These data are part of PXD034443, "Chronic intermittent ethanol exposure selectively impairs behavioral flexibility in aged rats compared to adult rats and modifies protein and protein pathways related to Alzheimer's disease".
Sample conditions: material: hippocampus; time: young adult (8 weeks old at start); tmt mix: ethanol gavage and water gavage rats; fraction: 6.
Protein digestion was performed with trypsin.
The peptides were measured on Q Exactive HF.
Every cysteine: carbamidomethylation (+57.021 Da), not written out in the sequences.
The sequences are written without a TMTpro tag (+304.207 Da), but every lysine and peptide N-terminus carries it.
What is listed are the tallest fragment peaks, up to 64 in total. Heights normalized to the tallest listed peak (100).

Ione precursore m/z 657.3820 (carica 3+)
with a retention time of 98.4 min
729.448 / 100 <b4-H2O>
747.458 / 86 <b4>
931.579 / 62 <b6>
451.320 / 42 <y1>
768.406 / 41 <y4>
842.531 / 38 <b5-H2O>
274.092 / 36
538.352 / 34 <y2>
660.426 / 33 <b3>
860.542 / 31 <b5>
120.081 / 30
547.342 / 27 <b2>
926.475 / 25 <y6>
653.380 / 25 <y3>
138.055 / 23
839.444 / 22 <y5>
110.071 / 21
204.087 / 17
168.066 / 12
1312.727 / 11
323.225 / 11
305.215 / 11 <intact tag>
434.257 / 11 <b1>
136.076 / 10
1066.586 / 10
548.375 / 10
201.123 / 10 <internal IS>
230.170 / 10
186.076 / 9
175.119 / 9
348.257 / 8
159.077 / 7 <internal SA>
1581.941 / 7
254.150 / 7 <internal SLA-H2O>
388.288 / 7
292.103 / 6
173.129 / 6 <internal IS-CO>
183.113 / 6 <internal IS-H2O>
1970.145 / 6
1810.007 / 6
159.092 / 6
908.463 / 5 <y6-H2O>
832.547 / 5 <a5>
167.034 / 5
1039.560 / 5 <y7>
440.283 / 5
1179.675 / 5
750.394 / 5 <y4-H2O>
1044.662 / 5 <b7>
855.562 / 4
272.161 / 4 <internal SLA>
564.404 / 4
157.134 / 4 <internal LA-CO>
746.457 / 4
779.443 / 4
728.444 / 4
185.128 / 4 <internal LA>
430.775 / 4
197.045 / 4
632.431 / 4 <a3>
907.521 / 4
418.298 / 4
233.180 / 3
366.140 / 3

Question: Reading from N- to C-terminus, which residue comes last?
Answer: Lysine [K].

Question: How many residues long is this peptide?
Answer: Its length is 13 residues.

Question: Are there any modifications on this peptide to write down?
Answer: None.

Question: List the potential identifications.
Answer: ELISLALSADDSK (very strong)

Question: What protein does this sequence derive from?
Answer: tRNA (32-2'-O)-methyltransferase regulator THADA (Thada, A0ABK0L617), residues 1186 to 1198; the same sequence is also encoded elsewhere (other genes: 1).

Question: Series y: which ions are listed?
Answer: y1, y2, y3, y4, y5, y6 and y7.

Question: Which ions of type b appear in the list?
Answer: b1, b2, b3, b4, b5, b6 and b7.